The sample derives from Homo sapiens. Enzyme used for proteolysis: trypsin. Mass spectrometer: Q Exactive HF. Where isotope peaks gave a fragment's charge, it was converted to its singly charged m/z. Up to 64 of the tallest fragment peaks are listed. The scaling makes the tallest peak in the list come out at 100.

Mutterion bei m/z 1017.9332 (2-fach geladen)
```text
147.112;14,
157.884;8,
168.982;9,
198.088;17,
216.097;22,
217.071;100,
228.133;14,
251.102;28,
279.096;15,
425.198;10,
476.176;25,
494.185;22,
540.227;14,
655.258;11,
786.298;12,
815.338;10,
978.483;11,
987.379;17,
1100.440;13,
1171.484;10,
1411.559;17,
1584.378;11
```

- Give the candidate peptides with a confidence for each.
  DYNTLQEALSNMDDYDK (very strong, 99%)

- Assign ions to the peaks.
  m/z 147.11: y1
m/z 198.09: int NT-H2O
m/z 216.10: int NT
m/z 251.10: a2
m/z 279.10: b2
m/z 425.20: y3
m/z 476.18: b4-H2O
m/z 494.19: b4
m/z 540.23: y4
m/z 655.26: y5
m/z 786.30: y6
m/z 987.38: y8
m/z 1100.44: y9
m/z 1171.48: y10
m/z 1411.56: y12-NH3